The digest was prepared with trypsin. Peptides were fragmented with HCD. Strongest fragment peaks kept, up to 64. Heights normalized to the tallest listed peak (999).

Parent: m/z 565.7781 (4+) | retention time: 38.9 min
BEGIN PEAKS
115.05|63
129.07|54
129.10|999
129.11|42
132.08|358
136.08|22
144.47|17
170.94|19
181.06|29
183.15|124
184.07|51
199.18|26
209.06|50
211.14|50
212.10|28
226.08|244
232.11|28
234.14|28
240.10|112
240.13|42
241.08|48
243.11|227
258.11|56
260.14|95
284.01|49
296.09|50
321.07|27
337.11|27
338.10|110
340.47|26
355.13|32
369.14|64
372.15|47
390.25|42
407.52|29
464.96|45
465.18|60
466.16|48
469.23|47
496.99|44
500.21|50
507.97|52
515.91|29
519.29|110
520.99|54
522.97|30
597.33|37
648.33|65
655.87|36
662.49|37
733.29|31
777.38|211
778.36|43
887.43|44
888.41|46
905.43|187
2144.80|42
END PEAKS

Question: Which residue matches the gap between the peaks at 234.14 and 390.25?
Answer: Gap: 156.11 | Match: arginine (R) | Residue mass: 156.10

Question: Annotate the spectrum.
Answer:
234.14 y2 +SK
390.25 y3 +R
519.29 y4 +E
260.14 y4++
648.33 y5 +E
777.38 y6 +E
905.43 y7 +Q
243.11 b2 +NQ
372.15 b3 +E
500.21 b4 +Q
129.10 y1-H2O
887.43 y7-H2O
888.41 y7-NH3
226.08 b2-NH3
355.13 b3-NH3
469.23 PLEE internal
129.11 imm. R

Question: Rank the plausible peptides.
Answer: NQEQMKPLEEKQEEERSK
Conf.: 99%

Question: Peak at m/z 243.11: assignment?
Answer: The identity of the m/z 243.11 peak is b2: the first 2 residues (NQ), charge 1+.

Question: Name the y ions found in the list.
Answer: y2, y3, y4, y5, y6 and y7.